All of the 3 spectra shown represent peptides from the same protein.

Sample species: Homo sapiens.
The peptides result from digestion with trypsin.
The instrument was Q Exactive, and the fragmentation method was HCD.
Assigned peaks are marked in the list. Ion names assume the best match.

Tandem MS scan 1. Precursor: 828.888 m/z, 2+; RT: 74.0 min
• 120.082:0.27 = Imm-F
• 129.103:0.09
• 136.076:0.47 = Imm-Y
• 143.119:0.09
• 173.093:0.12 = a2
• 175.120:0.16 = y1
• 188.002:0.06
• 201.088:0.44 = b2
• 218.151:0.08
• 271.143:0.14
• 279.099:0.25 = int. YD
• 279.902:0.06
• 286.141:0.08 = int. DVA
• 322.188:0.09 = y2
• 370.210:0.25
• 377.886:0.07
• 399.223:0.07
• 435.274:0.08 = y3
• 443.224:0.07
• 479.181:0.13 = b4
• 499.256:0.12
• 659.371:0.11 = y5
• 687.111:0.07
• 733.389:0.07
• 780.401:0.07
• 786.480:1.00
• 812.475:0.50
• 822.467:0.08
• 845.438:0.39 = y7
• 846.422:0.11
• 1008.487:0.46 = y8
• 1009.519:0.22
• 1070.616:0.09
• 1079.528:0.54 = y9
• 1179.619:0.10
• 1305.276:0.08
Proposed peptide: AEYDVAYGESHLFR (very strong)

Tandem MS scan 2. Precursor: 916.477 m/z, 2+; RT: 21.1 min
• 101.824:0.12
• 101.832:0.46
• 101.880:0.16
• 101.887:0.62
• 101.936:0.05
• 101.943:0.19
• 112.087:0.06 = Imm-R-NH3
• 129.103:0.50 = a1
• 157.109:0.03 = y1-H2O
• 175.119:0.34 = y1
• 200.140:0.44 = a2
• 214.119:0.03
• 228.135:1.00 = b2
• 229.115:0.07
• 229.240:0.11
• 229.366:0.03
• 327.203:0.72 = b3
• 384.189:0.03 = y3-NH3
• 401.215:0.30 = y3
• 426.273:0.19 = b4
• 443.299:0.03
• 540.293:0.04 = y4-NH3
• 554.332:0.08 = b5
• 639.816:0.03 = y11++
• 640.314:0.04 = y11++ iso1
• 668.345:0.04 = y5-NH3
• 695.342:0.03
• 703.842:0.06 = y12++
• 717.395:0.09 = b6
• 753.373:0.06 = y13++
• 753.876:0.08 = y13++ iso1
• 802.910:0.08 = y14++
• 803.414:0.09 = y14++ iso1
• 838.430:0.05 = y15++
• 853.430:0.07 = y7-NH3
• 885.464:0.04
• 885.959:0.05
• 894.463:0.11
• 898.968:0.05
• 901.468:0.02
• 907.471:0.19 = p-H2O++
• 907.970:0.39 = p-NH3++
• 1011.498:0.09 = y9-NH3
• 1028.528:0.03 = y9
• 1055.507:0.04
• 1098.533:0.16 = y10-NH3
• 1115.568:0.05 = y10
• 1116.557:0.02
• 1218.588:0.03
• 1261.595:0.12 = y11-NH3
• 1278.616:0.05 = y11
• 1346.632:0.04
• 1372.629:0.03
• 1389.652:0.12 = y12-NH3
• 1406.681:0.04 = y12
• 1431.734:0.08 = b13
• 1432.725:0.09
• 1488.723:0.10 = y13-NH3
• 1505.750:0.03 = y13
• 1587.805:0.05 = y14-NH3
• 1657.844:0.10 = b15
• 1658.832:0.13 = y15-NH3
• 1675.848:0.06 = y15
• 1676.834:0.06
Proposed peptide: [+57.0215]-VAVVQYSGTGQQRPER (strong)

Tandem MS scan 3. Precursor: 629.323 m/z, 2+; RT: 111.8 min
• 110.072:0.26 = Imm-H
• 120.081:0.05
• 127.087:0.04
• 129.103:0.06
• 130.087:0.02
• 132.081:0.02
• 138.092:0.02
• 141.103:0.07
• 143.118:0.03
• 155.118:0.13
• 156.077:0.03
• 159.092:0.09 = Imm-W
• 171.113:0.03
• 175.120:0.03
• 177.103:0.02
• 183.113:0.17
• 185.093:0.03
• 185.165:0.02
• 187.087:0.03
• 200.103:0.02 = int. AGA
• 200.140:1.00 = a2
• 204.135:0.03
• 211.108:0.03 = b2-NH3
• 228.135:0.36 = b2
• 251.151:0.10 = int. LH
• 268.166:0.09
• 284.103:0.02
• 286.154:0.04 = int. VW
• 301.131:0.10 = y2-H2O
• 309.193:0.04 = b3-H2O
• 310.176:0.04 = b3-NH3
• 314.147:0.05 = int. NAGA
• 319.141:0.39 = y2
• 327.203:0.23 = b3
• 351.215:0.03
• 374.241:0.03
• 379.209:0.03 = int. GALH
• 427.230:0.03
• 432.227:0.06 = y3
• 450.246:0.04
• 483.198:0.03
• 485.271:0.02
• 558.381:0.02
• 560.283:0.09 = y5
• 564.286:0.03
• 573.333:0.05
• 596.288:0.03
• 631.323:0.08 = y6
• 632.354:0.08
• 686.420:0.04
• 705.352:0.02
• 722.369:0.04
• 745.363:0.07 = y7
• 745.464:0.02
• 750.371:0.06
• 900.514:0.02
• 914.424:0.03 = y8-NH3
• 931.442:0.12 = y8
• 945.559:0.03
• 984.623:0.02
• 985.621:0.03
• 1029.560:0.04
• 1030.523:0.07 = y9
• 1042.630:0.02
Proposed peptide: NLVWNAGALHY (very strong)

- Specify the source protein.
  Collagen alpha-1(VI) chain (COL6A1, P12109).

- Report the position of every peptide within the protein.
  NLVWNAGALHY (83-93), VAVVQYSGTGQQRPER (873-888), AEYDVAYGESHLFR (992-1005).

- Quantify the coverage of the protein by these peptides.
  They cover 4% of the protein, 41 of its 1028 residues.